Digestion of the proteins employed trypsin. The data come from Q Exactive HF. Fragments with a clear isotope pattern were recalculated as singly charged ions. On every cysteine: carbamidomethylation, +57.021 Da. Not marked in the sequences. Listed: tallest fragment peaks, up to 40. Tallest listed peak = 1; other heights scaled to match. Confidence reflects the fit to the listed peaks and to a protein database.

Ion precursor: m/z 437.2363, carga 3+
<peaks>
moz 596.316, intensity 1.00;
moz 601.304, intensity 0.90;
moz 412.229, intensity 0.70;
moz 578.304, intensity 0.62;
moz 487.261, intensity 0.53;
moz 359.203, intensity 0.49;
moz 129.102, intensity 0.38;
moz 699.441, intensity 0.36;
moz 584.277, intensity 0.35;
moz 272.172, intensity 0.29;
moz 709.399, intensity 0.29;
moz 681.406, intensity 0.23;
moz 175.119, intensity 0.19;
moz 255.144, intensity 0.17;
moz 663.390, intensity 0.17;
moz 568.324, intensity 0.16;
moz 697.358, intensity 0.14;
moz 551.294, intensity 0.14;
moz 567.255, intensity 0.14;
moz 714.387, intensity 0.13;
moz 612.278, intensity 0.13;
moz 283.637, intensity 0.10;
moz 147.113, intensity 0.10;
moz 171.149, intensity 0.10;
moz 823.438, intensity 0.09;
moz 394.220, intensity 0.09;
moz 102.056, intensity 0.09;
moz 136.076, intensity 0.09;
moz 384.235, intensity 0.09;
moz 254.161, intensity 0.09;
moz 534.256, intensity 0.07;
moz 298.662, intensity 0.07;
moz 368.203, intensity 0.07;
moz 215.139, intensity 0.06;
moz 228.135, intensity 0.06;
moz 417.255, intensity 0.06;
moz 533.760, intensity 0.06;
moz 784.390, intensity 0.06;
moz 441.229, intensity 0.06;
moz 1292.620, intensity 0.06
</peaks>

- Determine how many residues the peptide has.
  The peptide is 12 residues long.

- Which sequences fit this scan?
  RPGTPSLNQSPR
Posterior probability: 99%

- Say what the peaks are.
  175.119 -> y1 | 228.135 -> internal LN | 254.161 -> b2 | 255.144 -> b5 2+ | 272.172 -> y2 | 298.662 -> b6 2+ | 359.203 -> y3 | 384.235 -> a4 | 394.220 -> b4-H2O | 412.229 -> b4 | 441.229 -> y8-NH3 2+ | 487.261 -> y4 | 578.304 -> b6-H2O | 584.277 -> y5-NH3 | 596.316 -> b6 | 601.304 -> y5 | 681.406 -> a7 | 697.358 -> y6-NH3 | 709.399 -> b7 | 714.387 -> y6 | 784.390 -> y7-NH3 | 823.438 -> b8